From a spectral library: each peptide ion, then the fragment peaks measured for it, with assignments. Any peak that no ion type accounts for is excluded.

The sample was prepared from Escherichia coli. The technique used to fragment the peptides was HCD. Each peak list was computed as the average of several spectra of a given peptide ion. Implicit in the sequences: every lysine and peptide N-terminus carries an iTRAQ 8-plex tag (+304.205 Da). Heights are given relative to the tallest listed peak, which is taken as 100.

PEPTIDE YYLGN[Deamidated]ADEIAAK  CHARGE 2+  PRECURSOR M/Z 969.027
102.056;3 immonium E
136.077;14 immonium Y
245.078;5 int DE
305.212;40 cleaved tag
316.117;3 int ADE
359.124;5 int GN[Deamidated]AD
440.281;29 a1
451.319;60 y1
468.277;100 b1
522.357;32 y2
593.393;27 y3
603.346;21 a2
631.342;47 b2
706.479;7 y4
716.435;9 a3
744.427;33 b3
801.450;16 b4
817.516;2 y5-H2O
835.524;10 y5
916.474;30 b5
950.549;5 y6
959.523;2 a6
987.507;5 b6
988.509;6 b6 isotope
1021.590;23 y7
1102.543;14 b7
1136.613;7 y8
1193.641;15 y9
1231.589;16 b8
1306.727;8 y10
1316.672;5 a9
1344.668;6 b9
1345.674;7 b9 isotope
1415.690;6 b10
1469.780;13 y11
1486.724;6 b11
Est. probability: 0.99

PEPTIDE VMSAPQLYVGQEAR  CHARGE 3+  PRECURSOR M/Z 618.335
101.072;15 immonium Q
102.056;87 immonium E
104.054;15 immonium M
136.077;90 immonium Y
158.094;22 y1-NH3
175.120;100 y1
246.158;36 y2
305.211;58 cleaved tag
315.133;7 int GQE
339.206;10 int PQL
404.281;59 b1
535.324;24 b2
560.283;62 y5
604.344;24 b3-H2O
622.356;33 b3
659.353;54 y6
665.396;11 a4
675.384;21 b4-H2O
693.393;60 b4
822.416;49 y7
918.507;34 b6
935.500;30 y8
1031.589;10 b7
1160.619;7 y10
Est. probability: 0.99